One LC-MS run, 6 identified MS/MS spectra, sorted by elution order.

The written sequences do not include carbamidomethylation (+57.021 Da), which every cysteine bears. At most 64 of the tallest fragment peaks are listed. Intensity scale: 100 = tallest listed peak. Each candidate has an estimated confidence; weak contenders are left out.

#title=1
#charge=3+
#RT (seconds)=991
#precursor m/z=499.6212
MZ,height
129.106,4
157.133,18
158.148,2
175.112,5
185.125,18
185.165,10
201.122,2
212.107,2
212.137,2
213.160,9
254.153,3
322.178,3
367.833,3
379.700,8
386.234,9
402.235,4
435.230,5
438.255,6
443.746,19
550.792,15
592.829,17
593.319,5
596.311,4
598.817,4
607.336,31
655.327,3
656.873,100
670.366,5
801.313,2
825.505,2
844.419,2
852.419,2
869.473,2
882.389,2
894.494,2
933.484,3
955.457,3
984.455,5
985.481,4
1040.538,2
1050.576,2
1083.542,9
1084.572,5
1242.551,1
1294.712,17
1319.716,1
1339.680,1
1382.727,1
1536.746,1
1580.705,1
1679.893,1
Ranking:
1. AIVIVDDRGRPTGK (confidence 90%)
Fragment annotation: 656.873 (y12²⁺), 607.336 (y11²⁺), 443.746 (y8²⁺), 157.133 (a2), 185.125 (b2), 1294.712 (y12-H2O), 550.792 (y10²⁺), 185.165 (int. IV-CO), 213.160 (int. IV), 386.234 (y7²⁺), 435.230 (y8-NH3²⁺), 402.235 (y4), 598.817 (y11-NH3²⁺)

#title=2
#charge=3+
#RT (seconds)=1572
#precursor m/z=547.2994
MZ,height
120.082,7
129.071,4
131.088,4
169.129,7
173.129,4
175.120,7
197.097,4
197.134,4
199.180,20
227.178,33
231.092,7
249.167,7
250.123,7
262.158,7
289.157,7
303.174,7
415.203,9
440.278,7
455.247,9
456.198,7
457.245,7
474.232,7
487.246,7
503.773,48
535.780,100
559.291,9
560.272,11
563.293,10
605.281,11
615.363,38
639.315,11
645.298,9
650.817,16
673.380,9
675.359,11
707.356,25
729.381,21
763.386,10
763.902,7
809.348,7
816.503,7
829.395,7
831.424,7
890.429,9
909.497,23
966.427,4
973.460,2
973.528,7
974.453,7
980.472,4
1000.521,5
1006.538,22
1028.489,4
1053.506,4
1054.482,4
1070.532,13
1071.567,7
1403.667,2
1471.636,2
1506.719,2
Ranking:
1. ILLTEPPM(ox)NPTKNR (confidence 99%)
Fragment annotation: 535.780 (y9²⁺), 503.773 (y9-CH4SO²⁺), 615.363 (y5), 227.178 (b2), 707.356 (y12²⁺), 1006.538 (y9-CH4SO), 199.180 (a2), 650.817 (y11²⁺), 1070.532 (y9), 675.359 (y12-CH4SO²⁺), 455.247 (y8-CH4SO²⁺), 763.902 (y13²⁺), 289.157 (y2), 175.120 (y1), 487.246 (y8²⁺), 1053.506 (y9-NH3)

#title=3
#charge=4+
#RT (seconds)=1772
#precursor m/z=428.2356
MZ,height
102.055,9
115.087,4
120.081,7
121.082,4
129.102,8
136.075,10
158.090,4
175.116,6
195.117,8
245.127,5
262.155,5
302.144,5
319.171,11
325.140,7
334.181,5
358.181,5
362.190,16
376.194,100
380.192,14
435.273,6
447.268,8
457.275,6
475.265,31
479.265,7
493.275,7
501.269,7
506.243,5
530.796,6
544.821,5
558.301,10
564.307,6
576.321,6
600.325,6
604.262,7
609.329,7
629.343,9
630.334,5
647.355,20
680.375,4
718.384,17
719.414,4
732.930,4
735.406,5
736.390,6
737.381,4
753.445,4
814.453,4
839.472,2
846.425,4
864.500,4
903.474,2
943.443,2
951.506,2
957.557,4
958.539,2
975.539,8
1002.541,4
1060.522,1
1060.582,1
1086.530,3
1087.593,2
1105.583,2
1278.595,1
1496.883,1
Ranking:
1. ELHITAAKEIEVGGSR (confidence 99%)
Fragment annotation: 376.194 (y4), 475.265 (y5), 647.355 (b6-H2O), 718.384 (b7-H2O), 380.192 (b3), 319.171 (y3), 102.055 (a1), 975.539 (b9-H2O), 609.329 (y12²⁺), 493.275 (b4), 576.321 (b5-H2O), 600.325 (y12-H2O²⁺), 736.390 (b7), 175.116 (y1), 262.155 (y2), 245.127 (y2-NH3), 302.144 (y3-NH3), 358.181 (y4-H2O), 846.425 (y8), 158.090 (y1-NH3), 864.500 (b8)

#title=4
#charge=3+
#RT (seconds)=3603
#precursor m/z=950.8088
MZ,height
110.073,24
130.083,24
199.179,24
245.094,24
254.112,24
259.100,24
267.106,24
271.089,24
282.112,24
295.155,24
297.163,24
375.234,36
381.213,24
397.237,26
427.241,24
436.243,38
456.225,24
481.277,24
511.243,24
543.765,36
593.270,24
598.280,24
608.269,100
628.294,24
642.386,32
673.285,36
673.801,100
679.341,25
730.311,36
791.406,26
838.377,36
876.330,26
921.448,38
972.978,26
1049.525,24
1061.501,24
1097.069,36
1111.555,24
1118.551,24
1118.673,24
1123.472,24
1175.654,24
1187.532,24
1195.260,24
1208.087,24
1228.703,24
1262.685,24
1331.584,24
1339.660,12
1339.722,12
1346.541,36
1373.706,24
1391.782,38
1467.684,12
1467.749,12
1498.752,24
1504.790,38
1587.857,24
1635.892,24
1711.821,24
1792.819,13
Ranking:
1. TREGNDLYHEMIESGVINLKDTTSK (confidence 90%)
Fragment annotation: 608.269 (b10²⁺), 673.801 (b11²⁺), 436.243 (y4), 673.285 (b6), 838.377 (b14²⁺), 972.978 (b17²⁺), 1262.685 (y12), 110.073 (imm. H), 1175.654 (y11), 1208.087 (b21²⁺), 1373.706 (y13-H2O), 1635.892 (y15)

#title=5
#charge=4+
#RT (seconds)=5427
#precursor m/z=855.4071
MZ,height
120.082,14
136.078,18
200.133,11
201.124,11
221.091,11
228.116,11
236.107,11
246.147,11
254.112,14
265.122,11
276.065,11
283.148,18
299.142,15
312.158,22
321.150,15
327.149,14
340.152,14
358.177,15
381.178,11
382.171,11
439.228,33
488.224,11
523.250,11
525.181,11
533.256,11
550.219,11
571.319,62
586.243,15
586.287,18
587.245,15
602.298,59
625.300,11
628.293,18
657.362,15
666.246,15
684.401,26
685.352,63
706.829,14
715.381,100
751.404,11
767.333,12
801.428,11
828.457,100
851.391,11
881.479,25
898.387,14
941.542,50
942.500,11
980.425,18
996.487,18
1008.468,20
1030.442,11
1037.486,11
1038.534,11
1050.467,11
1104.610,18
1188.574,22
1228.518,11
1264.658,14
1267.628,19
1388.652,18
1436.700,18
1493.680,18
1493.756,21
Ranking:
1. VEGGDKVPVDPSSYGQFYGGDCYLILYTYR (confidence 90%)
Fragment annotation: 828.457 (y6), 715.381 (y5), 685.352 (b7), 602.298 (y4), 941.542 (y7), 439.228 (y3), 881.479 (b9), 312.158 (int. PVD), 1267.628 (b13), 586.287 (b6), 996.487 (b10), 1104.610 (y8), 1493.680 (y12), 136.078 (imm. Y), 1436.700 (y11), 321.150 (y2-NH3), 657.362 (a7), 120.082 (imm. F), 706.829 (b14-H2O²⁺), 1264.658 (y9), 625.300 (b13-H2O²⁺), 221.091 (int. YG), 276.065 (int. DC), 201.124 (a2)

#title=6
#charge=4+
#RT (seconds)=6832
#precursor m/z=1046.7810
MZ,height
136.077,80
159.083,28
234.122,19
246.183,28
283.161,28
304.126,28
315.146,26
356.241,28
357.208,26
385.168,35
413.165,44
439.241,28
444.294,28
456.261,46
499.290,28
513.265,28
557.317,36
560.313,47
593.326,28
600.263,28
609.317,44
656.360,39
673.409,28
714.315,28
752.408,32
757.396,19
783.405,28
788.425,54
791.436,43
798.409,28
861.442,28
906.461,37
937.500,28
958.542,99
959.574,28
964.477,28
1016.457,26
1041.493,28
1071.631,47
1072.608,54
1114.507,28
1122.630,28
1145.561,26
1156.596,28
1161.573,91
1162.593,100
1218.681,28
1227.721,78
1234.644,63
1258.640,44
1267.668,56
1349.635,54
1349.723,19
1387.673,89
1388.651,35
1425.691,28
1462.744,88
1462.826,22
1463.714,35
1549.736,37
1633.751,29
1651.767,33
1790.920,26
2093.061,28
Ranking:
1. GLWVHPEIDNPEYTPDAEIYKFDNIGVIGLDLWQVK (confidence 90%)
Fragment annotation: 958.542 (y8), 1161.573 (b10), 1387.673 (b12), 136.077 (imm. Y), 1227.721 (y11), 788.425 (y6), 560.313 (y4), 1071.631 (y9), 456.261 (b4), 1258.640 (b11), 1651.767 (b14), 1633.751 (b14-H2O), 246.183 (y2), 593.326 (b5), 673.409 (y5), 357.208 (y3-NH3)

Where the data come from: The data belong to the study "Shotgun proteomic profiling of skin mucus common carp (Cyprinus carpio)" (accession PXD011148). Organism: Cyprinus carpio. The study examines how common carp skin mucus proteins change after exposure to the ciliate parasite Ichthyophthirius multifiliis. Fish were exposed by cohabitation with naturally infected gourami, and their skin mucus was sampled at 1 and 9 days post-exposure, alongside non-exposed controls (3 fish per group). Mucus solubilized in urea/thiourea/CHAPS lysis buffer, sonicated; 1D SDS-PAGE, silver staining, in-gel trypsin digestion; nano-LC on a 25 cm PepMap C18 column, TripleTOF 5600+ with IDA library runs and SWATH quantification. The sample: material: skin mucus; treatment: non-exposed control; group: non-exposed control. The protein sample was treated with trypsin for digestion. Analysis was carried out on TripleTOF 5600.